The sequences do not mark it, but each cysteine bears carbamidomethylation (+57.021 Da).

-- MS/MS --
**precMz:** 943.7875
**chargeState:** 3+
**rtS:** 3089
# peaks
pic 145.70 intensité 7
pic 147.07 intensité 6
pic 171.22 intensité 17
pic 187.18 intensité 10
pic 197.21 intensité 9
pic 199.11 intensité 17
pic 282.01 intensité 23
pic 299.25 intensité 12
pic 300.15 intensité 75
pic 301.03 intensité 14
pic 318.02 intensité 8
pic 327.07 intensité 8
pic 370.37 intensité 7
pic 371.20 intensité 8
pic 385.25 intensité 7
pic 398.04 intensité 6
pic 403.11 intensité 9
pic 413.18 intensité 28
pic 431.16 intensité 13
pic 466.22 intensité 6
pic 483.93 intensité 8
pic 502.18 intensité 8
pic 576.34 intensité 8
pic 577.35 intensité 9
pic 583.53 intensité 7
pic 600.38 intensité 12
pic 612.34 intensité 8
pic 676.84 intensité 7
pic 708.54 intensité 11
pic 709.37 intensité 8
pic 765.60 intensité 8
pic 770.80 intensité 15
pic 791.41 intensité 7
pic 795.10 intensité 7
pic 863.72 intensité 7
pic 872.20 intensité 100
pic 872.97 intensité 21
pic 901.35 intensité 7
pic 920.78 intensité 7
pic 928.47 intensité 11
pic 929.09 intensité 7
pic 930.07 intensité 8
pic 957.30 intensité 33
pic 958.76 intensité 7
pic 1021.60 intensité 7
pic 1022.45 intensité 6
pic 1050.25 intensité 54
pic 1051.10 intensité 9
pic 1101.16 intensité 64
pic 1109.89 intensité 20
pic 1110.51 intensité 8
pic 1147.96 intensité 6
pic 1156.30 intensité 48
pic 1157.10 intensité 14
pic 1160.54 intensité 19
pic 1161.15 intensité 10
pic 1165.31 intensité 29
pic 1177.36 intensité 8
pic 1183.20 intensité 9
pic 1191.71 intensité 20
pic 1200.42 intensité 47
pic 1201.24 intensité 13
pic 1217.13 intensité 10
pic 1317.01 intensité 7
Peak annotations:
- 147.07: y1 +K
- 577.35: y5
- 791.41: y7 +VD
- 708.54: y13^2+
- 872.20: y16^2+ +PDD
- 928.47: y17^2+ +I
- 957.30: y18^2+ +G
- 1021.60: y19^2+ +E
- 1050.25: y20^2+ +G
- 1200.42: y23^2+ +AQT
- 318.02: b3 +DTT
- 431.16: b4 +I
- 502.18: b5 +A
- 1191.71: b23^2+
- 901.35: y8-H2O
- 199.11: b2-H2O
- 300.15: b3-H2O
- 413.18: b4-H2O
- 612.34: b6-H2O
- 770.80: b16-H2O^2+ or y22-H2O^3+
Candidates, best first:
1. DTTIAQTGEGIPDDSGRPVQVDETEAK (prob. 0.99)
Molecular formula: C116H189N33O49
Calculated monoisotopic mass: 2828.3312 Da
Bond coverage: 13 of 26
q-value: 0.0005
Protein: Uncharacterized protein (BK022_07300, A0A1S1P2I6)
Location: 24-50
Species: Methylorubrum extorquens
Residues the ladder does not order: D1-T3, Q6-T7, P12-D14, S15-Q20, V21-D22, T24-A26

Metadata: The material is from Methylorubrum extorquens PA1. Recorded for this sample: strain: PA1; material: bacterial cells; setting: in planta (Arabidopsis thaliana phyllosphere). Proteins were subjected to digestion with trypsin. Which instrument and fragmentation? Orbitrap Fusion and HCD. Expect fragment mass errors of up to 0.5 m/z.